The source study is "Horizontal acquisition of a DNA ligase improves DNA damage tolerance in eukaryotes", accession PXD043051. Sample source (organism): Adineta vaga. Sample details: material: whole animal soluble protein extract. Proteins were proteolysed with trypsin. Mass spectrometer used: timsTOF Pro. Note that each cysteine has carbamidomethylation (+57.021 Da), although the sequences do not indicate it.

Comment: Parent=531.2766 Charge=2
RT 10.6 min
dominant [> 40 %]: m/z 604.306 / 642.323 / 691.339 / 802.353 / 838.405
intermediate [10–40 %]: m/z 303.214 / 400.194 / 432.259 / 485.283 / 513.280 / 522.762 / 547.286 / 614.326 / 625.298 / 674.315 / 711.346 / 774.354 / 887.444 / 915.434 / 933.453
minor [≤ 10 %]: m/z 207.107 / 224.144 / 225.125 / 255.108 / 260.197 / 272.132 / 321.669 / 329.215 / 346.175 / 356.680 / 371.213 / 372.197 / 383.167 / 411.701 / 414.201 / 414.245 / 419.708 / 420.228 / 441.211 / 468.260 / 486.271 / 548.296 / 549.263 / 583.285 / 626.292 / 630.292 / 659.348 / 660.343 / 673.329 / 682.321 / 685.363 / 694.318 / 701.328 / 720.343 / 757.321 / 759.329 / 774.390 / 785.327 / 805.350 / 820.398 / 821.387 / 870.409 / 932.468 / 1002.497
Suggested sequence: RDQLECLK [firm]
PTMs: only the fixed ones; Backbone bonds with an ion: 6 of 7; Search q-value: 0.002; Residues the ladder does not order: R1-D2
Ions assigned:
b5	642.323
b6	802.353
a7	887.444
a6	774.354
b4	513.280
prec-17^2	522.762
a5	614.326
b3	400.194
b7	915.434
b5-17	625.298
a4	485.283
y3	420.228
y2	260.197
a3	372.197
b2-17	255.108
b3-17	383.167
y4	549.263
b6-17	785.327
b5^2	321.669
b2	272.132